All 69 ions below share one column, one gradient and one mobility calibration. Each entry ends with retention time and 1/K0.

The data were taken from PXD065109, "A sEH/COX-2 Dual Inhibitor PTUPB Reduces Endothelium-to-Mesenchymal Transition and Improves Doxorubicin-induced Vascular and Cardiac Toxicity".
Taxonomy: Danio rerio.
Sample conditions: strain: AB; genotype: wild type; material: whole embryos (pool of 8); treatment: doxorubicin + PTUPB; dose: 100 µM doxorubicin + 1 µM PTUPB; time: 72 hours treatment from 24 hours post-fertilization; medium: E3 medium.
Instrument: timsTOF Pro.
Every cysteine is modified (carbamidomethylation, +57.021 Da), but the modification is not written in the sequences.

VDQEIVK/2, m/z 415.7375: 22.7 min, 1/K0 0.774
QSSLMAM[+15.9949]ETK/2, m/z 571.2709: 24.0 min, 1/K0 0.852
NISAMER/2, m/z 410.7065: 22.4 min, 1/K0 0.725
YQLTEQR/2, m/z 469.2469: 23.2 min, 1/K0 0.795
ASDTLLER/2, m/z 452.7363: 26.7 min, 1/K0 0.773
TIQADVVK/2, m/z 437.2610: 25.9 min, 1/K0 0.756
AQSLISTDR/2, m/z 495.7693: 25.9 min, 1/K0 0.814
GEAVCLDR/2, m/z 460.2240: 24.5 min, 1/K0 0.772
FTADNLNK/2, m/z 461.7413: 24.1 min, 1/K0 0.772
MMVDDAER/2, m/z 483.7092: 23.5 min, 1/K0 0.843
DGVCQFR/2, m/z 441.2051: 24.4 min, 1/K0 0.753
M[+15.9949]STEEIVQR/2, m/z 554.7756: 23.2 min, 1/K0 0.831
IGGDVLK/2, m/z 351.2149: 26.3 min, 1/K0 0.708
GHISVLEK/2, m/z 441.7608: 24.8 min, 1/K0 0.797
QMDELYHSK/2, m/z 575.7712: 24.2 min, 1/K0 0.870
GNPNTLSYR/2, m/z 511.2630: 24.0 min, 1/K0 0.801
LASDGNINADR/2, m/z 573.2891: 22.0 min, 1/K0 0.854
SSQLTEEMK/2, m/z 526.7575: 24.6 min, 1/K0 0.821
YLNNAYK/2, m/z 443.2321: 22.8 min, 1/K0 0.780
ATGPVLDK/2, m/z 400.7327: 22.6 min, 1/K0 0.726
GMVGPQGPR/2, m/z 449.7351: 23.4 min, 1/K0 0.747
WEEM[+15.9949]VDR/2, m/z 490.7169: 23.9 min, 1/K0 0.795
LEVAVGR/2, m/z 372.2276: 27.2 min, 1/K0 0.718
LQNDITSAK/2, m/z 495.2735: 22.2 min, 1/K0 0.802
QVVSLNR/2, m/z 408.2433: 25.0 min, 1/K0 0.738
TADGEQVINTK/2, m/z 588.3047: 23.3 min, 1/K0 0.865
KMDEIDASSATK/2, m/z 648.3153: 22.8 min, 1/K0 0.897
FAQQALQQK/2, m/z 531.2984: 23.8 min, 1/K0 0.841
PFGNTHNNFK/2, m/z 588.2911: 23.2 min, 1/K0 0.878
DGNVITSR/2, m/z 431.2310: 21.2 min, 1/K0 0.749
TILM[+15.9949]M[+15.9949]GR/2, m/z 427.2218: 23.7 min, 1/K0 0.753
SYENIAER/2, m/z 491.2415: 24.0 min, 1/K0 0.813
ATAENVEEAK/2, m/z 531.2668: 19.0 min, 1/K0 0.844
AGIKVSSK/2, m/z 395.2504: 17.5 min, 1/K0 0.724
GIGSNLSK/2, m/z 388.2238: 21.9 min, 1/K0 0.726
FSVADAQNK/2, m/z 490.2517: 24.6 min, 1/K0 0.789
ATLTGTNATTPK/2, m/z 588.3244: 23.2 min, 1/K0 0.902
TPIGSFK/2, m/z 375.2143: 27.6 min, 1/K0 0.704
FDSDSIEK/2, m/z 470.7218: 24.0 min, 1/K0 0.787
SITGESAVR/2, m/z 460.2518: 22.3 min, 1/K0 0.763
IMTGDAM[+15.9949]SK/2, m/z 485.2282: 19.0 min, 1/K0 0.780
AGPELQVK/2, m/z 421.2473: 26.2 min, 1/K0 0.739
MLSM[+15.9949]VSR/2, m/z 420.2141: 22.5 min, 1/K0 0.748
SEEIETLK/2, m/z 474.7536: 26.4 min, 1/K0 0.804
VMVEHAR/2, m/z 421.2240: 17.7 min, 1/K0 0.766
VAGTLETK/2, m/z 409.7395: 20.1 min, 1/K0 0.724
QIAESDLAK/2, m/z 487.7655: 24.5 min, 1/K0 0.835
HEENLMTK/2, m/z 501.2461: 20.0 min, 1/K0 0.793
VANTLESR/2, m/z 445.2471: 20.2 min, 1/K0 0.765
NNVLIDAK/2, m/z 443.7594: 27.7 min, 1/K0 0.779
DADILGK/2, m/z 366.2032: 26.4 min, 1/K0 0.705
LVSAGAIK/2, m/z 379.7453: 25.4 min, 1/K0 0.705
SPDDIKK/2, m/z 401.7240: 19.1 min, 1/K0 0.714
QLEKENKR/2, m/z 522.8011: 20.3 min, 1/K0 0.847
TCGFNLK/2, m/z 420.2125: 29.0 min, 1/K0 0.760
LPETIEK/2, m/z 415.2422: 25.3 min, 1/K0 0.746
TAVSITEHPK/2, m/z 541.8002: 23.1 min, 1/K0 0.864
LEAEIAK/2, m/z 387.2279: 24.2 min, 1/K0 0.794
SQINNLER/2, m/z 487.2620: 23.2 min, 1/K0 0.805
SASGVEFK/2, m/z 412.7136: 23.6 min, 1/K0 0.718
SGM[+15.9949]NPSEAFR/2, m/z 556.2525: 24.6 min, 1/K0 0.815
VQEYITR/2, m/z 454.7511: 24.2 min, 1/K0 0.805
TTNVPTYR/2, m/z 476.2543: 23.6 min, 1/K0 0.803
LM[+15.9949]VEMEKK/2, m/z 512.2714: 23.8 min, 1/K0 0.833
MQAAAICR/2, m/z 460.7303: 23.5 min, 1/K0 0.782
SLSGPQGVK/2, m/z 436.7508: 22.2 min, 1/K0 0.751
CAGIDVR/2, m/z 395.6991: 23.6 min, 1/K0 0.736
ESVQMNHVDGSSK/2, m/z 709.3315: 20.9 min, 1/K0 0.934
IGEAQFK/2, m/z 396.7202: 24.5 min, 1/K0 0.722